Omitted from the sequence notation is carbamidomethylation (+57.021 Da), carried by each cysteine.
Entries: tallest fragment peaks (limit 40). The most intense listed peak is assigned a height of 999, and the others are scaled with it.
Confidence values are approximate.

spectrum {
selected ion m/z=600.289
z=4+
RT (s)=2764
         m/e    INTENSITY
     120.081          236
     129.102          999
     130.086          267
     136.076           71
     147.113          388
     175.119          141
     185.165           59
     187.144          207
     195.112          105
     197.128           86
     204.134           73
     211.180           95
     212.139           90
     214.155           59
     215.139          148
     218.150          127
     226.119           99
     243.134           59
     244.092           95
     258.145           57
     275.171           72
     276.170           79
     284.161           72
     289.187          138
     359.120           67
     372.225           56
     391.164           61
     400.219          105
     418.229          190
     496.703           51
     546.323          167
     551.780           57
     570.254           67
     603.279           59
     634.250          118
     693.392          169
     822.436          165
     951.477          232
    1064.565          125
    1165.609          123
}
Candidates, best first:
1. KM[+15.9949]DQDKDDQITLEEFKEAAK: 99%
Molecular formula: C101H164N26O39S | Theoretical neutral mass: 2397.1370 Da | Species: Homo sapiens | Precursor neutral mass: 2397.127 Da | Order not shown by the fragments: K1-D3, Q4-D5, K6-D8, Q9-I10
Interpreted peaks: 120.081 immonium F, 129.102 y1-H2O, 130.086 y1-NH3, 147.113 y1, 187.144 int IT-CO, 197.128 int IT-H2O, 212.139 b2-CH4SO, 215.139 int IT, 218.150 y2, 243.134 int LE, 244.092 int DQ, 258.145 int KE, 276.170 int FK, 289.187 y3, 359.120 int DQD, 391.164 b3, 400.219 y4-H2O, 418.229 y4, 496.703 b8++, 546.323 y5, 570.254 b5-CH4SO, 634.250 b5, 693.392 y6, 822.436 y7, 951.477 y8, 1064.565 y9, 1165.609 y10

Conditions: The sample was prepared from Homo sapiens. Conditions of this sample: clinical group: histologically normal; time: adult; material: frontal cortex; extract: SDS-PAGE gel protein fractionation; method: gel fractionation, LTQ Orbitrap Elite; fraction: 22. The protease used was trypsin. The peptide ions were fragmented by HCD.